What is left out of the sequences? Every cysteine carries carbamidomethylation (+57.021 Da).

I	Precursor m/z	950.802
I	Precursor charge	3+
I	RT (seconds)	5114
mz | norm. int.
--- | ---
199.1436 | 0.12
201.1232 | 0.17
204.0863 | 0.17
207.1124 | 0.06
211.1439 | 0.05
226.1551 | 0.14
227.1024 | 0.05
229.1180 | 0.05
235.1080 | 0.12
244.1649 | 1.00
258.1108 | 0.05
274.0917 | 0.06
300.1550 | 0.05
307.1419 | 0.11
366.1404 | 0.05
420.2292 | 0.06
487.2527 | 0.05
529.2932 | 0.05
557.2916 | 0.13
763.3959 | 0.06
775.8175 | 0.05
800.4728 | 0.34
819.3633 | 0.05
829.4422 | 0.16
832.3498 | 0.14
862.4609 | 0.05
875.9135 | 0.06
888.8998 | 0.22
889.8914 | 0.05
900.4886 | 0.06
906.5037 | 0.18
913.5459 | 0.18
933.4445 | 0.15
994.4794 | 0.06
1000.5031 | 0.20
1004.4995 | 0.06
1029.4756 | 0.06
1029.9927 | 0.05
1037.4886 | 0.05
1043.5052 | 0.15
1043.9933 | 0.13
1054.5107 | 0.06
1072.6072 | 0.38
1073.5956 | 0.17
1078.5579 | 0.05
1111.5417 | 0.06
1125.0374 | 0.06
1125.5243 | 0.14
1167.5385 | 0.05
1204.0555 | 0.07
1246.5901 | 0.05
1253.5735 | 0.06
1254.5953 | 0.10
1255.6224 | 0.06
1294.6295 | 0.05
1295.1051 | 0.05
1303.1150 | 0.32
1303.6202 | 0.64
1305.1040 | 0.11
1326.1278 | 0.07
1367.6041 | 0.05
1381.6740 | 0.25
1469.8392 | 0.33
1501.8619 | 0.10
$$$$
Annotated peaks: b2 (199.1436) | y2-H2O (226.1551) | y2 (244.1649) | y4 (487.2527) | y6 (763.3959) | y7 (862.4609) | b15^2 (889.8914) | y9 (1072.6072) | b21^2 (1246.5901) | b22-H2O^2 (1295.1051)
Top candidate: VVSM[Oxidation]DENFHPLNELIPLVYIQDPK plus an aluminium ion in place of three protons (+23.958 Da), site not determined [0.40]
Precursor neutral mass: 2849.384 Da

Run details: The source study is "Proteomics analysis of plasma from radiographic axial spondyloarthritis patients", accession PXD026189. Sample: Homo sapiens. The sample: material: depleted plasma; treatment: adalimumab; clinical group: axial spondyloarthritis, non-responder. Proteins were proteolysed with trypsin. Acquisition instrument: Q Exactive HF.